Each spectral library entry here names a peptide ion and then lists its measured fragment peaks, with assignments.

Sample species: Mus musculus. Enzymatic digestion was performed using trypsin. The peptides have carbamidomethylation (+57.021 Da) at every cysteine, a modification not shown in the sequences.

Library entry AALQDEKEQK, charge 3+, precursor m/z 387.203
	Peak: 101.071 / 185 (imm. Q)
	Peak: 102.055 / 623 (imm. E)
	Peak: 115.087 / 1000 (a_2)
	Peak: 129.102 / 667 (y_1-H2O)
	Peak: 130.086 / 222 (y_1-NH3)
	Peak: 131.118 / 300
	Peak: 143.081 / 383 (b_2)
	Peak: 147.113 / 293 (y_1)
	Peak: 155.081 / 438
	Peak: 157.133 / 625
	Peak: 159.091 / 186
	Peak: 170.060 / 259
	Peak: 173.092 / 909
	Peak: 175.120 / 190
	Peak: 185.128 / 216
	Peak: 201.087 / 488
	Peak: 216.098 / 243
	Peak: 226.082 / 281
	Peak: 240.134 / 215
	Peak: 242.149 / 220
	Peak: 244.093 / 623
	Peak: 257.161 / 301 (y_2-H2O)
	Peak: 258.144 / 587 (y_2-NH3)
	Peak: 275.171 / 613 (y_2)
	Peak: 298.690 / 324
	Peak: 315.130 / 405
	Peak: 341.182 / 402
	Peak: 429.246 / 574
	Peak: 443.717 / 395 (y_7-H2O^2+)
	Peak: 444.217 / 538
	Peak: 452.721 / 231 (y_7^2+)
	Peak: 509.263 / 359 (y_8^2+)
	Peak: 537.780 / 191
	Peak: 542.330 / 435
	Peak: 544.782 / 191 (y_9^2+)
	Peak: 613.367 / 512
	Peak: 661.352 / 196 (y_5)
	Peak: 776.379 / 622 (y_6)
	Peak: 887.412 / 262 (y_7-NH3)
	Peak: 904.434 / 218 (y_7)
How sure: 0.99

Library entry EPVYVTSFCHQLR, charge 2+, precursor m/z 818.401
	Peak: 129.102 / 61
	Peak: 136.076 / 444 (imm. Y)
	Peak: 175.119 / 171 (y_1)
	Peak: 197.128 / 65 (int PV)
	Peak: 199.108 / 108 (a_2)
	Peak: 209.092 / 96 (b_2-H2O)
	Peak: 227.102 / 61 (b_2)
	Peak: 235.144 / 258 (int VY-CO)
	Peak: 263.138 / 171 (int VY)
	Peak: 280.165 / 237
	Peak: 286.139 / 272
	Peak: 288.203 / 68 (y_2)
	Peak: 308.160 / 102 (b_3-H2O)
	Peak: 326.171 / 62 (b_3)
	Peak: 357.214 / 138
	Peak: 407.265 / 74
	Peak: 416.262 / 70 (y_3)
	Peak: 443.228 / 287
	Peak: 471.223 / 209 (b_4-H2O)
	Peak: 489.233 / 102 (b_4)
	Peak: 524.752 / 95 (y_8^2+)
	Peak: 542.297 / 76
	Peak: 553.318 / 98 (y_4)
	Peak: 559.327 / 94
	Peak: 574.283 / 73 (y_9^2+)
	Peak: 655.818 / 110 (y_10^2+)
	Peak: 688.352 / 65
	Peak: 713.354 / 142 (y_5)
	Peak: 759.388 / 147
	Peak: 809.393 / 154 (precursor-H2O^2+)
	Peak: 860.416 / 187 (y_6)
	Peak: 874.413 / 87
	Peak: 947.450 / 404 (y_7)
	Peak: 988.456 / 249
	Peak: 1048.498 / 1000 (y_8)
	Peak: 1087.529 / 202
	Peak: 1147.566 / 491 (y_9)
	Peak: 1250.593 / 165
	Peak: 1310.633 / 370 (y_10)
	Peak: 1409.703 / 97 (y_11)
How sure: 0.99

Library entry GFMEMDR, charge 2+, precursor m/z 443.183
	Peak: 102.055 / 186 (imm. E)
	Peak: 104.053 / 204 (imm. M)
	Peak: 110.072 / 614
	Peak: 120.081 / 336 (imm. F)
	Peak: 129.102 / 1000
	Peak: 130.066 / 119
	Peak: 130.086 / 116
	Peak: 136.076 / 374
	Peak: 147.113 / 149
	Peak: 158.092 / 113 (y_1-NH3)
	Peak: 159.091 / 328
	Peak: 175.119 / 541 (y_1)
	Peak: 177.102 / 382 (a_2)
	Peak: 185.056 / 383
	Peak: 187.144 / 139
	Peak: 203.067 / 128
	Peak: 213.086 / 161
	Peak: 267.109 / 167 (y_4-NH3^2+)
	Peak: 271.176 / 112
	Peak: 288.203 / 169
	Peak: 308.692 / 244
	Peak: 342.128 / 104
	Peak: 358.227 / 200
	Peak: 359.239 / 259
	Peak: 387.272 / 273
	Peak: 421.186 / 110 (y_3)
	Peak: 425.713 / 138
	Peak: 432.257 / 183
	Peak: 488.283 / 745
	Peak: 500.355 / 293
	Peak: 523.251 / 173
	Peak: 545.338 / 147
	Peak: 550.225 / 255 (y_4)
	Peak: 571.392 / 128
	Peak: 605.286 / 109
	Peak: 612.225 / 149
	Peak: 616.380 / 263
	Peak: 643.365 / 128
	Peak: 663.836 / 122
	Peak: 681.268 / 312 (y_5)
How sure: 0.95

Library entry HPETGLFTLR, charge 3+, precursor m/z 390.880
	Peak: 110.071 / 207 (imm. H)
	Peak: 120.081 / 1000 (imm. F)
	Peak: 129.102 / 277
	Peak: 130.086 / 186
	Peak: 147.113 / 611
	Peak: 149.023 / 161
	Peak: 175.119 / 363 (y_1)
	Peak: 187.144 / 119
	Peak: 199.180 / 232
	Peak: 211.144 / 83
	Peak: 217.133 / 544
	Peak: 230.150 / 71
	Peak: 235.120 / 234 (b_2)
	Peak: 245.128 / 424
	Peak: 248.160 / 321
	Peak: 278.196 / 77
	Peak: 285.637 / 69
	Peak: 288.202 / 222 (y_2)
	Peak: 294.181 / 444
	Peak: 310.213 / 92
	Peak: 334.208 / 102
	Peak: 342.180 / 78
	Peak: 346.150 / 145 (b_3-H2O)
	Peak: 347.228 / 193
	Peak: 389.250 / 535 (y_3)
	Peak: 400.162 / 90
	Peak: 460.312 / 177
	Peak: 501.208 / 165
	Peak: 504.218 / 233 (b_5-H2O)
	Peak: 518.306 / 139 (y_4-H2O)
	Peak: 522.230 / 362 (b_5)
	Peak: 536.319 / 501 (y_4)
	Peak: 554.234 / 85
	Peak: 555.386 / 241
	Peak: 589.307 / 127
	Peak: 596.369 / 71
	Peak: 607.317 / 108 (a_6)
	Peak: 617.302 / 104 (b_6-H2O)
	Peak: 635.314 / 146 (b_6)
	Peak: 667.409 / 94
How sure: 0.99